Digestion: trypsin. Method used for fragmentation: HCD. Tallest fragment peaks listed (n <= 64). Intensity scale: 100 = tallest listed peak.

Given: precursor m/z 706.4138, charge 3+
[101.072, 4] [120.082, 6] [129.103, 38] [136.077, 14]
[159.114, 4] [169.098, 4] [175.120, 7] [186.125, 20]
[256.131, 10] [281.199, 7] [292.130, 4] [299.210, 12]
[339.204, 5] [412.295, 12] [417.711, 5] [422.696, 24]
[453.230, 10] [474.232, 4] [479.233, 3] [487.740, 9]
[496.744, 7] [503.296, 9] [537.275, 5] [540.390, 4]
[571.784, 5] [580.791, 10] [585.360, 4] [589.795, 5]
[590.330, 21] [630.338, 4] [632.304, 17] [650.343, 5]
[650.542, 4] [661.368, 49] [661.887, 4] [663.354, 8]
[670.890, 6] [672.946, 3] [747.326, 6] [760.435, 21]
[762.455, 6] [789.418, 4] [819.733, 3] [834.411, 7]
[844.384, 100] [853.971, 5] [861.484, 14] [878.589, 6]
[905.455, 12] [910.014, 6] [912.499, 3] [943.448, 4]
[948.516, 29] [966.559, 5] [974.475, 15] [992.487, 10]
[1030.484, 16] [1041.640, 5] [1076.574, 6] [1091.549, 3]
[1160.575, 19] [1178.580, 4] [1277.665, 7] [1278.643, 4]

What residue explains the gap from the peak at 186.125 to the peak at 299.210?
Between the peaks lies a gap of 113.085, matching leucine or isoleucine (L/I), for which the residue mass is 113.084.

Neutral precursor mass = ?
It comes to 2116.220 Da, via (m/z − 1.00728) × 3.

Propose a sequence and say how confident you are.
1) GKIIKPLQYQSTVASGTVAR, very high, 99%

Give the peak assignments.
immonium Q at 101.07; immonium Y at 136.08; b2-17 at 169.10; y1 at 175.12; b2 at 186.13; b3-18 at 281.20; b3 at 299.21; internal-PLQ at 339.20; b4 at 412.30; y5 at 503.30; b5 at 540.39; b10^2 at 585.36; y6 at 590.33; y7 at 661.37; b12-17^2 at 670.89; y8 at 760.44; y15^2 at 789.42; y9 at 861.48; b8 at 878.59; y17^2 at 910.01; y10 at 948.52; y18^2 at 966.56; y11 at 1076.57

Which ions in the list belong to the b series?
b2, b3, b4, b5, b8 and b10.

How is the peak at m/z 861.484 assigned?
mz=861.484; ion=y9; description=the last 9 residues (TVASGTVAR), charge 1+

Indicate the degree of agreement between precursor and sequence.
A theoretical m/z of 706.4074 puts the error at +9.0 ppm.